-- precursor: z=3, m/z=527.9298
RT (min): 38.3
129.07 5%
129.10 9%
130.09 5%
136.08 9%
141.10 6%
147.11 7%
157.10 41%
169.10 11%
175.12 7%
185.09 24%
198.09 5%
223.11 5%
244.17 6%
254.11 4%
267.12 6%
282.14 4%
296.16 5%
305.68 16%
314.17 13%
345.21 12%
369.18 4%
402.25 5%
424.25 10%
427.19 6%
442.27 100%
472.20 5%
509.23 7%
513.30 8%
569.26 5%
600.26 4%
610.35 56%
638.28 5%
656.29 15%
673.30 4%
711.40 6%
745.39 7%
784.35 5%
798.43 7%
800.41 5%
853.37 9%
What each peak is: 129.10: y1-H2O; 130.09: y1-NH3; 141.10: PA-CO internal; 147.11: y1; 157.10: a2; 169.10: PA internal; 185.09: b2; 282.14: b3; 296.16: PPT internal; 305.68: y6²⁺; 345.21: y3; 369.18: b4; 424.25: y4-H2O; 442.27: y4; 472.20: PSSAE internal; 509.23: b6-H2O; 513.30: y5; 569.26: PPSSAE internal; 600.26: PSSAEQ internal; 610.35: y6; 638.28: b7-H2O; 656.29: b7; 711.40: y7; 784.35: b8; 798.43: y8; 853.37: b9-H2O
Sequence: SPPSSAEQSTPAPPTK 99%
Modifications: none; Formula: C67H108N18O26; Theoretical neutral mass: 1580.7682 Da; Explained intensity: 82%; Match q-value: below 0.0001; Organism: Mus musculus; Order not fixed by the main ion series: S1-P2, S5-E7, P14-T15

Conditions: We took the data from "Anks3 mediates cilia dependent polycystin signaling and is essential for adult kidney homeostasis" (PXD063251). The sample was prepared from Mus musculus. The sample: strain: Pkd1 flox/flox; Pax8rtTA; TetOCre; material: primary kidney cell culture; extract: anti-Anks3 immunoprecipitate, 75 kDa gel band. The proteins were cleaved with trypsin. Spectrometer: Q Exactive Plus.